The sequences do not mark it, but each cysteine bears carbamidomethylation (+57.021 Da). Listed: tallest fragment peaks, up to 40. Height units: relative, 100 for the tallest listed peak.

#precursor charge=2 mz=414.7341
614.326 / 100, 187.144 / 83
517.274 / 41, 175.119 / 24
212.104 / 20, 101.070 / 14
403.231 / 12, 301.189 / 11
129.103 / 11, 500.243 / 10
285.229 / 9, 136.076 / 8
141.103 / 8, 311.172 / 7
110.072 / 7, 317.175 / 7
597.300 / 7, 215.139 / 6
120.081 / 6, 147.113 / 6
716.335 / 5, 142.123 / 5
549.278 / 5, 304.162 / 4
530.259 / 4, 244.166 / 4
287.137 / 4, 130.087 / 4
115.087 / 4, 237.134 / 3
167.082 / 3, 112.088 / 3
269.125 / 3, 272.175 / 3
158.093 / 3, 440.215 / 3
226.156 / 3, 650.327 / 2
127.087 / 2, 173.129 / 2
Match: TLPNVER (high, 99%)
Modified residues: none; Calculated monoisotopic mass: 827.4501 Da; Error: +4.3 ppm; Intensity explained: 70%; From protein: Pyruvate formate-lyase-activating enzyme (pflA, A0A0B7GWK3); Position in protein: 184-190; Order taken from the database: T1-L2
Ion assignments:
112.088	immonium R-17
158.093	y1-17
175.119	y1
187.144	a2
212.104	int PN
215.139	b2
287.137	y2-17
304.162	y2
311.172	int PNV
403.231	y3
440.215	int PNVE
500.243	y4-17
517.274	y4
597.300	y5-17
614.326	y5

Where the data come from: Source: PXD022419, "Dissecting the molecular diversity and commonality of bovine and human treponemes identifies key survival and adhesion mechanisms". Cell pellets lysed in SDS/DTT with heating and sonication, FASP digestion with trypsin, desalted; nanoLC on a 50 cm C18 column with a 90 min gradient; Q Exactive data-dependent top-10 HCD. The sample: material: cell pellet. The proteins underwent trypsin digestion. Acquisition instrument: Q Exactive.